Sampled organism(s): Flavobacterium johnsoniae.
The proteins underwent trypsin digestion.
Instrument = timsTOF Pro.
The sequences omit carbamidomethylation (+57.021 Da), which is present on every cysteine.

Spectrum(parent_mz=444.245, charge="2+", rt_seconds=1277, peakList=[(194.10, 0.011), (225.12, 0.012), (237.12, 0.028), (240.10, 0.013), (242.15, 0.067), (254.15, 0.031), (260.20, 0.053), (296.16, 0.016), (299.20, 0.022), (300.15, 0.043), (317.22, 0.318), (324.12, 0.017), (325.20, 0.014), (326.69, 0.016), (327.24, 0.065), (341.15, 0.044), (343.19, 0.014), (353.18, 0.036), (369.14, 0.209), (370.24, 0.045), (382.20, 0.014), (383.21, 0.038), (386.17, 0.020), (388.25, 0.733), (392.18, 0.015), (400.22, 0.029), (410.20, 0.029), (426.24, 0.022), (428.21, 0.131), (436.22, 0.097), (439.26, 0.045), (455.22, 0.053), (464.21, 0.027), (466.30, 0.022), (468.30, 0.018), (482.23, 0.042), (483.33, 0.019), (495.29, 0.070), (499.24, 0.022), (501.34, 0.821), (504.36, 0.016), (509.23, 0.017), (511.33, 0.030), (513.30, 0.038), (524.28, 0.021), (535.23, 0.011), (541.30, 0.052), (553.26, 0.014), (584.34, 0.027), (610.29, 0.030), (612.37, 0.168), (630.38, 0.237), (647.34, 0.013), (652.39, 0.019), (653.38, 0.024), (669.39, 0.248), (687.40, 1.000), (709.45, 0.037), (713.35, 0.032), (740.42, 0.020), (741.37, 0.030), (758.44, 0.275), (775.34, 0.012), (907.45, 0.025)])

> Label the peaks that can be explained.
240.10 -> b3-H2O, 242.15 -> internal IAG, 260.20 -> y2, 317.22 -> y3, 369.14 -> b4-H2O, 388.25 -> y4, 482.23 -> b5-H2O, 501.34 -> y5, 553.26 -> b6-H2O, 612.37 -> y6-H2O, 630.38 -> y6, 669.39 -> y7-H2O, 687.40 -> y7, 740.42 -> y8-H2O, 741.37 -> b8, 758.44 -> y8

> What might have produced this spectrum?
EAGEIAGLK - firm, 99%